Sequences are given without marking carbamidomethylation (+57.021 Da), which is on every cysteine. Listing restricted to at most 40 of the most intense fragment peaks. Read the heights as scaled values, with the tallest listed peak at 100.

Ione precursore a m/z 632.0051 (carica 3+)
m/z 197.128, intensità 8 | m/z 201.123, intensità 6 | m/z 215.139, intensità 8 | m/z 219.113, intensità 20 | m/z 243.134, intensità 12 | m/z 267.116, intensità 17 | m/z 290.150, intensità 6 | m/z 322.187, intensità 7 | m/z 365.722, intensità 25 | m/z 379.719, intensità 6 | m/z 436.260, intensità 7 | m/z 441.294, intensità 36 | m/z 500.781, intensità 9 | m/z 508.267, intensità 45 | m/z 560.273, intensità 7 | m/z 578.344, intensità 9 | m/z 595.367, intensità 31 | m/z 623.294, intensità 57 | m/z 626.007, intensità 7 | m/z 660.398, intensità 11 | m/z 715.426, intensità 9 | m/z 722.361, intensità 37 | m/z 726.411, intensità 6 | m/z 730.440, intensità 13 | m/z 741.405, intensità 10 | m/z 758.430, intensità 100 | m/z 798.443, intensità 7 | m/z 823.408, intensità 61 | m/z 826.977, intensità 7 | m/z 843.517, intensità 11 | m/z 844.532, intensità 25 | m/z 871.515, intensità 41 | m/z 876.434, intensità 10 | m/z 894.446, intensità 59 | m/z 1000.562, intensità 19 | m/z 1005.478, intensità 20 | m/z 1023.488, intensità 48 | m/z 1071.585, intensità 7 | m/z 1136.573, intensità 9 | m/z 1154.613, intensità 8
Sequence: (carb)-RLKPGYLEATVDWFR
Chance of being right: 99%
Modifications: carbamylation on the N-terminus; Precursor mass error: +2.0 ppm; Matched intensity: 81%; Protein match: Inorganic pyrophosphatase (PPA1, Q15181); Location: 177-191
Explained peaks: 758.430 -> b6+, 823.408 -> y6+, 894.446 -> y7+, 623.294 -> y4+, 1023.488 -> y8+, 508.267 -> y3+, 871.515 -> b7+, 722.361 -> y5+, 441.294 -> b3+, 595.367 -> b5+, 1005.478 -> y8-H2O+, 1000.562 -> b8+, 730.440 -> a6+, 243.134 -> int. LE, 843.517 -> a7+, 876.434 -> y7-H2O+, 741.405 -> b6-NH3+, 578.344 -> b5-NH3+, 500.781 -> b8++, 1136.573 -> y9+, 215.139 -> int. LE-CO, 436.260 -> b7++, 322.187 -> y2+, 560.273 -> y9-NH3++, 1071.585 -> b9+, 379.719 -> b6++, 201.123 -> int. TV

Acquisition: The sample analysed here came from Homo sapiens. Experimental condition: run type: fraction series; material: cell lysate tryptic digest; method: 2D SCX-RP UHPLC-MS/MS, long gradients; fraction: SCX 100 mM salt step. Proteins were proteolysed with trypsin. Fragmentation by HCD.